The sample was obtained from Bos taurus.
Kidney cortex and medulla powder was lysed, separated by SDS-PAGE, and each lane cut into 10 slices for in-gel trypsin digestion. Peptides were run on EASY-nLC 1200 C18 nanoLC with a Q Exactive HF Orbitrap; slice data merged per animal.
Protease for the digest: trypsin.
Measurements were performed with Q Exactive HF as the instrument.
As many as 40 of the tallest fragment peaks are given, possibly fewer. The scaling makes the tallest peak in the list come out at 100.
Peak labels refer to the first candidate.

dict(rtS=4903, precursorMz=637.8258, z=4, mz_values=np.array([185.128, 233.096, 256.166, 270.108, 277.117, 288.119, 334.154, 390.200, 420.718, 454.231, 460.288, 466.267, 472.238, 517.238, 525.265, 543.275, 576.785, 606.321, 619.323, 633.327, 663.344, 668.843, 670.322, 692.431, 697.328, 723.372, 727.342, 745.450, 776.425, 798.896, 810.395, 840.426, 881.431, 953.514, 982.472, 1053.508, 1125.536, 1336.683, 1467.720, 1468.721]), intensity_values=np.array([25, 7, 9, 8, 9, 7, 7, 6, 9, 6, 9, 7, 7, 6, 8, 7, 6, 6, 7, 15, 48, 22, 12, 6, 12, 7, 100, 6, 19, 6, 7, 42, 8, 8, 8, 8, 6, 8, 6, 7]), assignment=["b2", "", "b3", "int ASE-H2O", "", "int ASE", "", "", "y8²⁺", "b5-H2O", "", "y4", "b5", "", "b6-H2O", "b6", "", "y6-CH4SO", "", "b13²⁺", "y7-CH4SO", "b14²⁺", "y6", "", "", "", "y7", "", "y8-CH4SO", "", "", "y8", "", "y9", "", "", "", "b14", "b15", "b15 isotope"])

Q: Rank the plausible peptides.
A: LAASEAATAITHQAMQILGGM[Oxidation]GYVK
Estimated confidence: 99%